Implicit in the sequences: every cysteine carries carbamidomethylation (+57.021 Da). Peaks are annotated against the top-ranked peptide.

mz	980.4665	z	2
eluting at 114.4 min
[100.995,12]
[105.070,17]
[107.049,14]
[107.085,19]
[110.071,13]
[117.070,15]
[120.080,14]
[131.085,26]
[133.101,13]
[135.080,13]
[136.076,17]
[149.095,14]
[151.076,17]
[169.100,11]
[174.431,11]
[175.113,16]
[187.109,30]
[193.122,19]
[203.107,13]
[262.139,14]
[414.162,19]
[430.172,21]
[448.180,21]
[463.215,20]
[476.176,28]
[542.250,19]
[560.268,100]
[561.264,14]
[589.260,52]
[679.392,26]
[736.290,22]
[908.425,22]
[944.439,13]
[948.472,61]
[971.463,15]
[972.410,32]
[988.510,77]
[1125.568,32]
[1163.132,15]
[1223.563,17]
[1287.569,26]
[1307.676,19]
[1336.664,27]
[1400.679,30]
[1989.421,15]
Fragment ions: 262.139 y2 +DK, 463.215 y4 +SN, 560.268 y5 +P, 988.510 y9, 1125.568 y10 +H, 476.176 b4, 589.260 b5 +I, 736.290 b6 +M[+15.9949], 972.410 b8 +VH, 1287.569 b11 +PFA, 1400.679 b12 +L, 542.250 y5-H2O, 1307.676 y12-CH4SO, 908.425 b8-CH4SO, 1336.664 b12-CH4SO, 448.180 a4, 561.264 a5, 948.472 precursor-CH4SO(2+), 971.463 precursor-H2O(2+), 414.162 int. PSND, 110.071 immonium H, 120.080 immonium F, 136.076 immonium Y
Suggested sequence: [-17.0265]-QNSYIM[+15.9949]VHPFALPSNDK (prob. 99%)
Chemical formula: C88H130N22O27S
Calculated mass: 1958.9196 Da
Cleavages seen: 9 of 16
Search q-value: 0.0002
Protein match: Ammonia transport outward protein 2 (ATO2, P32907)
Organism: Saccharomyces cerevisiae
Precursor neutral mass: 1958.918 Da
Residues the ladder does not order: Q1-Y4, P9-A11, S14-N15, D16-K17

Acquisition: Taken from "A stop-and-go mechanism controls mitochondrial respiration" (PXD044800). The analysed material came from Saccharomyces cerevisiae. Sample conditions: material: mitochondria. Digestion enzyme: trypsin. Acquisition was done on Orbitrap Exploris 480.